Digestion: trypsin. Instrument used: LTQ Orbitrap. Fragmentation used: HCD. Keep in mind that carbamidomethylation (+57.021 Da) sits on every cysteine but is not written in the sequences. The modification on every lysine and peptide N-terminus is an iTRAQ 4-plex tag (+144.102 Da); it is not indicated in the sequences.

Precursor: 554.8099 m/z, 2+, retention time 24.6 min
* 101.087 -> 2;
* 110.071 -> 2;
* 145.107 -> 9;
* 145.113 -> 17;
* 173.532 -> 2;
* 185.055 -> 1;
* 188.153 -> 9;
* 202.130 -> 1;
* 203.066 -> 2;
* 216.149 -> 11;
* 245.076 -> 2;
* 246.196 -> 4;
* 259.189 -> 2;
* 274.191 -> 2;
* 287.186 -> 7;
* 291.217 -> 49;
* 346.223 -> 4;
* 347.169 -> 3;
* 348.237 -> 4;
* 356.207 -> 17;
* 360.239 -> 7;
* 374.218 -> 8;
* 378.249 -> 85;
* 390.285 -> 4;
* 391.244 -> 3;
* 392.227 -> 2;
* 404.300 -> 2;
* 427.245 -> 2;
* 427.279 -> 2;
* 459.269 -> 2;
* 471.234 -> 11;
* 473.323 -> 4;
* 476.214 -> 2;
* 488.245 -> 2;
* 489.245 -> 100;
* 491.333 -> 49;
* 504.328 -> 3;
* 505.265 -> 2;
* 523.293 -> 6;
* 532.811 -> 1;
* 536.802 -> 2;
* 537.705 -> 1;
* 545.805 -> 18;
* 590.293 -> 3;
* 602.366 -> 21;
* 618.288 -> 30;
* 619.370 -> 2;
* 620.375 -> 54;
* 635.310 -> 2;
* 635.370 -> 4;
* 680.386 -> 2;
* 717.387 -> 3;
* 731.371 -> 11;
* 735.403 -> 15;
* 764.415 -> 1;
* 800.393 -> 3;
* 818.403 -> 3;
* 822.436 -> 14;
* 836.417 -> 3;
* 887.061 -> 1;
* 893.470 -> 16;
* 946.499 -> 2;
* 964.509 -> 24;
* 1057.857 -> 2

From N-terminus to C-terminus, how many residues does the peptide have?
Residues: 8.

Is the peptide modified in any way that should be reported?
None to report.

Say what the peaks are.
291.217  y1 +K
378.249  y2 +S
491.333  y3 +L
620.375  y4 +E
735.403  y5 +D
822.436  y6 +S
893.470  y7 +A
216.149  b1 +A
287.186  b2 +A
374.218  b3 +S
489.245  b4 +D
618.288  b5 +E
731.371  b6 +L
818.403  b7 +S
274.191  y1-NH3
360.239  y2-H2O
473.323  y3-H2O
602.366  y4-H2O
717.387  y5-H2O
356.207  b3-H2O
471.234  b4-H2O
800.393  b7-H2O
188.153  a1
259.189  a2
346.223  a3
590.293  a5
545.805  p-H2O^2
185.055  internal-SD-H2O
203.066  internal-SD
245.076  internal-DE

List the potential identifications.
AASDELSK
P(correct): 0.99

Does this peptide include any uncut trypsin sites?
No site was missed.

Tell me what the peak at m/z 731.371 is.
The m/z 731.371 peak is b6, meaning the first 6 residues (AASDEL), charge 1+.

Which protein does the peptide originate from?
Vinculin (VCL, P18206), residues 785 to 792.